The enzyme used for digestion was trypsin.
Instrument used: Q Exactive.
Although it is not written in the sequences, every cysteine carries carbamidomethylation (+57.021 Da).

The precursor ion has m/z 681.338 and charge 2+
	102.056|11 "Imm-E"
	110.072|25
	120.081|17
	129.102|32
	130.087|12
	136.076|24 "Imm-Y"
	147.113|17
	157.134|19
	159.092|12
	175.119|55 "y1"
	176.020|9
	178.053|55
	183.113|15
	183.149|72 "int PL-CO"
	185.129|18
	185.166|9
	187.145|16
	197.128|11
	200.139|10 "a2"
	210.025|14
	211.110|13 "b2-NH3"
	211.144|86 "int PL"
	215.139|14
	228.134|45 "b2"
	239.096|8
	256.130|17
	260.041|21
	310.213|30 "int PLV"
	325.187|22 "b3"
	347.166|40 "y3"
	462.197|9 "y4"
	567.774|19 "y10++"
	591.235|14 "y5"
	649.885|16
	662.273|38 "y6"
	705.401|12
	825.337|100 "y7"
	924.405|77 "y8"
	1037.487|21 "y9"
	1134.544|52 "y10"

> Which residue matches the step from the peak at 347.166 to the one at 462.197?
That is a gap of 115.031, so it matches aspartate (D) (residue mass 115.027).

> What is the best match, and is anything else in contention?
INPLVYAEDGDR, probability 99%

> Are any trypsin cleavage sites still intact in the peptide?
None present.

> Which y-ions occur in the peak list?
y1, y3, y4, y5, y6, y7, y8, y9 and y10.

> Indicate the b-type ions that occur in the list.
b2 and b3.